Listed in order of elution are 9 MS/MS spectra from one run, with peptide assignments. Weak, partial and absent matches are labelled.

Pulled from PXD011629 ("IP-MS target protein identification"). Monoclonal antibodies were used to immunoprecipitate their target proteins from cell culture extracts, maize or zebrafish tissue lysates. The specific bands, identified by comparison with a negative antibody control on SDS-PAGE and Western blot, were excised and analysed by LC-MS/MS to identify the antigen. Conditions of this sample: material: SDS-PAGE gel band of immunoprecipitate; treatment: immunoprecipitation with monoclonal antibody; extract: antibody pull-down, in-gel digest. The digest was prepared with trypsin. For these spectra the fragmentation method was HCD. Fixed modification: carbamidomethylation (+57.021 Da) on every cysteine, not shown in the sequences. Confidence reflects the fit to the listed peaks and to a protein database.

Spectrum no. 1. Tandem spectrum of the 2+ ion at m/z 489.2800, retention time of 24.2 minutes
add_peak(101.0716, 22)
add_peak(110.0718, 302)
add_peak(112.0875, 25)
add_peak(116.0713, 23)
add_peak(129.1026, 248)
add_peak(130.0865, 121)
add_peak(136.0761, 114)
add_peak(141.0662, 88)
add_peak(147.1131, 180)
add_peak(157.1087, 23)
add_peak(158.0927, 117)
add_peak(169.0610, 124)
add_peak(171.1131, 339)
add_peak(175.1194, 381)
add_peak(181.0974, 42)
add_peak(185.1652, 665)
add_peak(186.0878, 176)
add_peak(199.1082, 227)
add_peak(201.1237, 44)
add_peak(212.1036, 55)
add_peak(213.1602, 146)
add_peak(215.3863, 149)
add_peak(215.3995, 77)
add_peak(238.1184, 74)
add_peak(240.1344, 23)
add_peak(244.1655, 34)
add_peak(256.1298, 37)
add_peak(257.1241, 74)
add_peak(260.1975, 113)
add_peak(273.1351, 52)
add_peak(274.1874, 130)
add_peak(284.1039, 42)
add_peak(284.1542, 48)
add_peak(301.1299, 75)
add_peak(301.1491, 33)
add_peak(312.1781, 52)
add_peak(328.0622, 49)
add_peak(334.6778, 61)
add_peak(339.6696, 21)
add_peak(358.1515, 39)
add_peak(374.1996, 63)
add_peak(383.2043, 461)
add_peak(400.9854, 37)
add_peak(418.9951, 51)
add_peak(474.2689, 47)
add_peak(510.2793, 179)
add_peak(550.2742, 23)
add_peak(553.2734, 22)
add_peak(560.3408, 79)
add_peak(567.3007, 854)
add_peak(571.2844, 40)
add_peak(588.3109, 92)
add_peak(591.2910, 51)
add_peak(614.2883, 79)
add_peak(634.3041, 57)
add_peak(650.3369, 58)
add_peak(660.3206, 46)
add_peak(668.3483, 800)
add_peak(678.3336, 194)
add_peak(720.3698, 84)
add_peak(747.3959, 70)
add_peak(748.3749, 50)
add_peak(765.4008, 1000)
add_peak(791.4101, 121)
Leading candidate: LVPTGPTHR
Estimated probability: 99%
Not ruled out: none found
Labelled peaks: 175.12 -> y1+, 312.18 -> y2+, 510.28 -> y4+, 567.30 -> y5+, 284.15 -> y5++, 668.35 -> y6+, 334.68 -> y6++, 765.40 -> y7+, 383.20 -> y7++, 213.16 -> b2+, 157.11 -> y1-H2O+, 158.09 -> y1-NH3+, 550.27 -> y5-NH3+, 650.34 -> y6-H2O+, 747.40 -> y7-H2O+, 748.37 -> y7-NH3+, 374.20 -> y7-H2O++, 185.17 -> a2+, 171.11 -> int. PT-CO, 181.10 -> int. PT-H2O, 199.11 -> int. PT, 238.12 -> int. PTG-H2O, 256.13 -> int. PTG, 591.29 -> int. PTGPTH, 110.07 -> imm. H, 112.09 -> imm. R-NH3

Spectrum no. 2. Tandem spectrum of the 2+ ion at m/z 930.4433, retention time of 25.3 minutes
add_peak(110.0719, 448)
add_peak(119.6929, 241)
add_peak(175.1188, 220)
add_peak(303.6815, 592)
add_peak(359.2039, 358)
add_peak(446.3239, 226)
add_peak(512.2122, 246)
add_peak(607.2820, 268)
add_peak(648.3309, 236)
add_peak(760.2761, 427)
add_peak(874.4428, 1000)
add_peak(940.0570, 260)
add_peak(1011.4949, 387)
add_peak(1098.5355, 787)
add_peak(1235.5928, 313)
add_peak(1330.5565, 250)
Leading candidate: AESHSLHSHPAAFEPSR
Estimated probability: 90%
Not ruled out: none found
Labelled peaks: 175.12 -> y1+, 359.20 -> y3+, 874.44 -> y8+, 1011.49 -> y9+, 1098.54 -> y10+, 1235.59 -> y11+, 512.21 -> b5+, 607.28 -> b6-H2O+, 110.07 -> imm. H

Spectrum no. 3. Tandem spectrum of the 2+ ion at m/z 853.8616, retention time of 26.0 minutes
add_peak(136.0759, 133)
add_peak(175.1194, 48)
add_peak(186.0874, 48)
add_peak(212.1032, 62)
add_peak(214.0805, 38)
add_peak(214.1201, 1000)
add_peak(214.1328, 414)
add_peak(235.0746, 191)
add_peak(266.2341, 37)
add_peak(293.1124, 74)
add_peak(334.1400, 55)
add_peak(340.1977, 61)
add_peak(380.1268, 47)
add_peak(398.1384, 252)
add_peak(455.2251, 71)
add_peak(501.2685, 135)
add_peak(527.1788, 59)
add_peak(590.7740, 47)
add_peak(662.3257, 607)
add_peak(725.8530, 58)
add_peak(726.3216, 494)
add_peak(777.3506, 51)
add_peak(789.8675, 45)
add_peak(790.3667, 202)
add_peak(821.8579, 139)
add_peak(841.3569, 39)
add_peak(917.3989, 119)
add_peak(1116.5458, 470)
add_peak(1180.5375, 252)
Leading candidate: M[+15.9949]SYEPNKDPYGSM[+15.9949]R
Estimated probability: 90%
Not ruled out: none found
Labelled peaks: 175.12 -> y1+, 726.32 -> y6+, 841.36 -> y7+, 1180.54 -> y10+, 590.77 -> y10++, 235.07 -> b2+, 398.14 -> b3+, 527.18 -> b4+, 662.33 -> y6-CH4SO+, 777.35 -> y7-CH4SO+, 1116.55 -> y10-CH4SO+, 334.14 -> b3-CH4SO+, 380.13 -> b3-H2O+, 917.40 -> b8-CH4SO+, 821.86 -> precursor-CH4SO++, 340.20 -> int. PNK, 455.23 -> int. PNKD, 136.08 -> imm. Y

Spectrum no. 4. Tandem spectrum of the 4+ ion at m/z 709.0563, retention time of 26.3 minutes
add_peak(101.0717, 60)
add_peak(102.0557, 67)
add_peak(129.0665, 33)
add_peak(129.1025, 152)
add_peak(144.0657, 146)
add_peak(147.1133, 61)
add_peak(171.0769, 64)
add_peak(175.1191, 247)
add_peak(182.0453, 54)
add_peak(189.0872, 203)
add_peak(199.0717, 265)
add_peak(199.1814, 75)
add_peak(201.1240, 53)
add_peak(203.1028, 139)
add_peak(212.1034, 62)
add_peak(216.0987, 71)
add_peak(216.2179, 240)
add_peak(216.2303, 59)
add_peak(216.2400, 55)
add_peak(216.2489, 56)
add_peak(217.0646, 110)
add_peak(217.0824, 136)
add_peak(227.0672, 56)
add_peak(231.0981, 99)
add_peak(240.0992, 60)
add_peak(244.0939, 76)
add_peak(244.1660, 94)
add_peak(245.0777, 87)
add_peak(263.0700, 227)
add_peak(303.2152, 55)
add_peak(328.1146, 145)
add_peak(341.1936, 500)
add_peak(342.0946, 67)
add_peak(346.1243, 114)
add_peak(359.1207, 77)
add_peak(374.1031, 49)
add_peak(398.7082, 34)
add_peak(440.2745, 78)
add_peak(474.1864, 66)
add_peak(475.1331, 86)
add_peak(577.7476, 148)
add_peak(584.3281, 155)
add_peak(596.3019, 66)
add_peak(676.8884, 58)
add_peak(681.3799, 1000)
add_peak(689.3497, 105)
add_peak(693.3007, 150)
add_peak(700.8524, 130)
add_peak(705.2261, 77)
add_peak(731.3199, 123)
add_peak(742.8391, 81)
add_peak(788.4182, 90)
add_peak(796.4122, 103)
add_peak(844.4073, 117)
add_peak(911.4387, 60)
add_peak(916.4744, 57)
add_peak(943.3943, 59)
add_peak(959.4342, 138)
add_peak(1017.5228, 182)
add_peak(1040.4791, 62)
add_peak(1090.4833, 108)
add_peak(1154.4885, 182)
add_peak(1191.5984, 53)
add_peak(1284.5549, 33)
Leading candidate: DTEQKELDQDM[+15.9949]VTEDEDDPGSHKR
Estimated probability: 99%
Not ruled out: none found
Labelled peaks: 175.12 -> y1+, 303.22 -> y2+, 440.27 -> y3+, 584.33 -> y5+, 681.38 -> y6+, 341.19 -> y6++, 796.41 -> y7+, 398.71 -> y7++, 911.44 -> y8+, 1040.48 -> y9+, 1284.55 -> y11+, 693.30 -> y12++, 742.84 -> y13++, 217.08 -> b2+, 346.12 -> b3+, 474.19 -> b4+, 731.32 -> b6+, 844.41 -> b7+, 959.43 -> b8+, 199.07 -> b2-H2O+, 328.11 -> b3-H2O+, 189.09 -> a2+, 201.12 -> int. VT, 203.10 -> int. TE-CO, 216.10 -> int. DQ-CO, 227.07 -> int. ED-H2O, 231.10 -> int. TE, 244.09 -> int. DQ, 245.08 -> int. ED, 263.07 -> int. DM[+15.9949], 359.12 -> int. DQD, 475.13 -> int. DEDD, 101.07 -> imm. Q, 102.06 -> imm. E

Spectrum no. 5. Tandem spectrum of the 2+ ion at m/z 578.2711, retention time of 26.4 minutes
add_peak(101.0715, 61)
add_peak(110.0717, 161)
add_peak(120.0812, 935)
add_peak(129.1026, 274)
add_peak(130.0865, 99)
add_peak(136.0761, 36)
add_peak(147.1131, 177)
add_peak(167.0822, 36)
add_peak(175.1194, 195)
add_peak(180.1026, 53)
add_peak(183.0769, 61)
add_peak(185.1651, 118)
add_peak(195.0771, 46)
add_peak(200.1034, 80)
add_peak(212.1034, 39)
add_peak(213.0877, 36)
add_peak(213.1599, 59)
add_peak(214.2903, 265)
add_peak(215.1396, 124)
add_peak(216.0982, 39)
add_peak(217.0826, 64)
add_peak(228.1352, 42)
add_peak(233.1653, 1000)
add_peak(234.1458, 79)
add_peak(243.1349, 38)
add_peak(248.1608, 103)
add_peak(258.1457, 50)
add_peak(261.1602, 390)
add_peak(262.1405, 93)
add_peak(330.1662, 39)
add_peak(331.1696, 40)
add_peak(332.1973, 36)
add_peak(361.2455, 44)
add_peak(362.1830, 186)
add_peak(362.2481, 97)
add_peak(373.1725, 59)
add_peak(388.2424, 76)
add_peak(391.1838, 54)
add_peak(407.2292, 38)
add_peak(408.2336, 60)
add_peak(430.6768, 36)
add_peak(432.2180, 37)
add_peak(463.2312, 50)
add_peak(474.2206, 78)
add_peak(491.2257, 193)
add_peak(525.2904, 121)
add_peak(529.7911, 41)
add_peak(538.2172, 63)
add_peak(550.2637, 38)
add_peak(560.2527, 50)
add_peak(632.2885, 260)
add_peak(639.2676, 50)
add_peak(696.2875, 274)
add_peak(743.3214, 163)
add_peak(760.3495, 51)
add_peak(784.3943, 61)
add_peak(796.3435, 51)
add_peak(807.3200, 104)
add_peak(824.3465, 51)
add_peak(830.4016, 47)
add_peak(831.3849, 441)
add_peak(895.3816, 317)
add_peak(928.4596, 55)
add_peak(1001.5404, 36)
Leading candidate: FLAQGTM[+15.9949]EDK
Estimated probability: 99%
Not ruled out: none found
Labelled peaks: 147.11 -> y1+, 262.14 -> y2+, 391.18 -> y3+, 538.22 -> y4+, 639.27 -> y5+, 696.29 -> y6+, 824.35 -> y7+, 895.38 -> y8+, 261.16 -> b2+, 332.20 -> b3+, 129.10 -> y1-H2O+, 130.09 -> y1-NH3+, 373.17 -> y3-H2O+, 474.22 -> y4-CH4SO+, 632.29 -> y6-CH4SO+, 760.35 -> y7-CH4SO+, 807.32 -> y7-NH3+, 831.38 -> y8-CH4SO+, 830.40 -> b8-CH4SO+, 233.17 -> a2+, 200.10 -> int. AQ, 101.07 -> imm. Q, 120.08 -> imm. F

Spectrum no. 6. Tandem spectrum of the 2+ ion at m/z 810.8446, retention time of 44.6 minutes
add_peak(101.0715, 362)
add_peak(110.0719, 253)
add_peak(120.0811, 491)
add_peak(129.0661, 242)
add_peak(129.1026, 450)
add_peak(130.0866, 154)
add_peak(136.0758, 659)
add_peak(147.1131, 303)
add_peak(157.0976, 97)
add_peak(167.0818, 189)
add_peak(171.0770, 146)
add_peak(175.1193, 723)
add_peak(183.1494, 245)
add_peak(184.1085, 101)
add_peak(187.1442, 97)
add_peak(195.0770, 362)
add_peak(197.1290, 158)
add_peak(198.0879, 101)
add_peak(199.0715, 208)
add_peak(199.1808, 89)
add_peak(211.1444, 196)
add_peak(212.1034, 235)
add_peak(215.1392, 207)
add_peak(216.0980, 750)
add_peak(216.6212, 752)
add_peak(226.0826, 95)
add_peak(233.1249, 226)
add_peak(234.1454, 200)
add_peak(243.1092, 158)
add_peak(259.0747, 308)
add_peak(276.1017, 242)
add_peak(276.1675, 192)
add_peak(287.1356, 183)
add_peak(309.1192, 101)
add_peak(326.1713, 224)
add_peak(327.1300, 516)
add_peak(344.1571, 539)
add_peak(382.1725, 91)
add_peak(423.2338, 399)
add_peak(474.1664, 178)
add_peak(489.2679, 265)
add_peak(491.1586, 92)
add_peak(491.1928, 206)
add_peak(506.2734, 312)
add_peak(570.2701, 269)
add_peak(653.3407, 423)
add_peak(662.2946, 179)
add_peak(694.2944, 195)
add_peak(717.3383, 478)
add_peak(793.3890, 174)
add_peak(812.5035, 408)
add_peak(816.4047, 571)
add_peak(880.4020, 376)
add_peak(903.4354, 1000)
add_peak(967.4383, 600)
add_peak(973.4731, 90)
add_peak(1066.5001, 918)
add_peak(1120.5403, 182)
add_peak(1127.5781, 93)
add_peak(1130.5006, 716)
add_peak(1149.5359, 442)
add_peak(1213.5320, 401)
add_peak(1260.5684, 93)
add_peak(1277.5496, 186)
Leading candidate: TNQM[+15.9949]YSYFM[+15.9949]FTR
Estimated probability: 99%
Not ruled out: none found
Labelled peaks: 175.12 -> y1+, 276.17 -> y2+, 423.23 -> y3+, 570.27 -> y4+, 717.34 -> y5+, 880.40 -> y6+, 967.44 -> y7+, 1130.50 -> y8+, 1277.55 -> y9+, 216.10 -> b2+, 344.16 -> b3+, 491.19 -> b4+, 506.27 -> y4-CH4SO+, 653.34 -> y5-CH4SO+, 816.40 -> y6-CH4SO+, 903.44 -> y7-CH4SO+, 1066.50 -> y8-CH4SO+, 1213.53 -> y9-CH4SO+, 694.29 -> y10-H2O++, 198.09 -> b2-H2O+, 199.07 -> b2-NH3+, 327.13 -> b3-NH3+, 474.17 -> b4-NH3+, 101.07 -> imm. Q, 120.08 -> imm. F, 136.08 -> imm. Y

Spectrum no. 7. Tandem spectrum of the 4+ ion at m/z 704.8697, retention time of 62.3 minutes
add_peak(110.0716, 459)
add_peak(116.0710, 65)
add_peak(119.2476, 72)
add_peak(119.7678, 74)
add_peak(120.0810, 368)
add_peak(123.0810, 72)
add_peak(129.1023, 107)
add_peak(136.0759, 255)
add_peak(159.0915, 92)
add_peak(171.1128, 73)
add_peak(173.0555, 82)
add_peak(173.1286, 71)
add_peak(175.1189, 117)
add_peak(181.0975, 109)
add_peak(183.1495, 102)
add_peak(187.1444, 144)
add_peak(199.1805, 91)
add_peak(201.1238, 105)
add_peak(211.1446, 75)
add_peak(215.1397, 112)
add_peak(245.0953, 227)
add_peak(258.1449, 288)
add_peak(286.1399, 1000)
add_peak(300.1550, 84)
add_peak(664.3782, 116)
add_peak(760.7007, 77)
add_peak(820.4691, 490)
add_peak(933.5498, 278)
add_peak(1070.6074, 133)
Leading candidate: DGLVPM[+15.9949]FINTHSGLFTHLGVFTLGAR
Estimated probability: 90%
Not ruled out: none found
Labelled peaks: 175.12 -> y1+, 664.38 -> y6+, 820.47 -> y8+, 933.55 -> y9+, 1070.61 -> y10+, 173.06 -> b2+, 286.14 -> b3+, 258.14 -> a3+, 171.11 -> int. GL, 187.14 -> int. TL-CO, 215.14 -> int. TL, 245.10 -> int. PM[+15.9949], 110.07 -> imm. H, 120.08 -> imm. F

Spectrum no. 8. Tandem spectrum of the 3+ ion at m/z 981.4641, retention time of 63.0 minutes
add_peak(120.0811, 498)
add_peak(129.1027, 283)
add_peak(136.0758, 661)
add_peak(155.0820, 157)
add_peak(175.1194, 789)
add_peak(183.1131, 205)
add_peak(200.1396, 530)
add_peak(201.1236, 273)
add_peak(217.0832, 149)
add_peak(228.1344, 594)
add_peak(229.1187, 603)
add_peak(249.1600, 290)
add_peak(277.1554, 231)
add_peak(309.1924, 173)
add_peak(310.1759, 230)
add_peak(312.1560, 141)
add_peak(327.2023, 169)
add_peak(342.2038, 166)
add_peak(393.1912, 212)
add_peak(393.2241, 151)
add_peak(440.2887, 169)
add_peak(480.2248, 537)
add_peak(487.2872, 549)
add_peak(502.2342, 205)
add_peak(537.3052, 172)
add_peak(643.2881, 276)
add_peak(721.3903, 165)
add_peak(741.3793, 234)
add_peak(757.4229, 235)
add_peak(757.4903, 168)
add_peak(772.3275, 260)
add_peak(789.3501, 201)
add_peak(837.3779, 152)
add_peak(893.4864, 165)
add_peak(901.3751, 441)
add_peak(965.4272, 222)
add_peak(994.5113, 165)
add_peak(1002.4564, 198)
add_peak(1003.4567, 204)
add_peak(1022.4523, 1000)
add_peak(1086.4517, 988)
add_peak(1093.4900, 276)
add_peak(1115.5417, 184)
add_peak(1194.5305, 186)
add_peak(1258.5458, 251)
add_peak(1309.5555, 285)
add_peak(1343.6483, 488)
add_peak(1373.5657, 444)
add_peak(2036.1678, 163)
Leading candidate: QVVIDGETCLLDILDTAGQEEYSAM[+15.9949]R
Estimated probability: 99%
Not ruled out: none found
Labelled peaks: 175.12 -> y1+, 393.19 -> y3+, 480.22 -> y4+, 643.29 -> y5+, 772.33 -> y6+, 901.38 -> y7+, 1086.45 -> y9+, 1258.55 -> y11+, 1373.57 -> y12+, 1194.53 -> y21++, 228.13 -> b2+, 327.20 -> b3+, 440.29 -> b4+, 741.38 -> b7+, 1002.46 -> b9+, 1115.54 -> b10+, 1343.65 -> b12+, 837.38 -> y7-CH4SO+, 965.43 -> y8-CH4SO+, 1022.45 -> y9-CH4SO+, 1093.49 -> y10-CH4SO+, 309.19 -> b3-H2O+, 310.18 -> b3-NH3+, 537.31 -> b5-H2O+, 200.14 -> a2+, 201.12 -> int. ID-CO, 217.08 -> int. DT, 229.12 -> int. ID, 342.20 -> int. LLD, 502.23 -> int. CLLD, 136.08 -> imm. Y, 1003.46 -> b9+ isotope

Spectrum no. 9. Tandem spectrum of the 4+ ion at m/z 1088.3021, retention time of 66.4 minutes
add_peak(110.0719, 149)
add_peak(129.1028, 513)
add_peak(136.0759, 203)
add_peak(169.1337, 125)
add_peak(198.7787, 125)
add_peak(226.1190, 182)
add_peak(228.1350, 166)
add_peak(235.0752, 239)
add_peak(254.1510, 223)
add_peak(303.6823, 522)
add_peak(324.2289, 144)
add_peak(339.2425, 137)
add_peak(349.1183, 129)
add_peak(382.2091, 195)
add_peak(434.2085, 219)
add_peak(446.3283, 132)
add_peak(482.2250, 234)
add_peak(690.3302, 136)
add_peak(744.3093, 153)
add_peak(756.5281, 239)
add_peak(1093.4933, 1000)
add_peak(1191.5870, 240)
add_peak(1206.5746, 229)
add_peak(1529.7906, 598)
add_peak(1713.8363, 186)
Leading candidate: VPGINPSFVFLQLYHSPFFGDESNKPILLPNESQSFER
Estimated probability: 60%
Not ruled out: none found
Labelled peaks: 226.12 -> y3++, 1093.49 -> y9+, 1206.57 -> y10+, 1529.79 -> y13+, 254.15 -> b3+, 434.21 -> y3-NH3+, 169.13 -> a2+, 228.14 -> int. IN, 324.23 -> int. PIL, 339.24 -> int. KPI, 382.21 -> int. PGIN, 110.07 -> imm. H, 136.08 -> imm. Y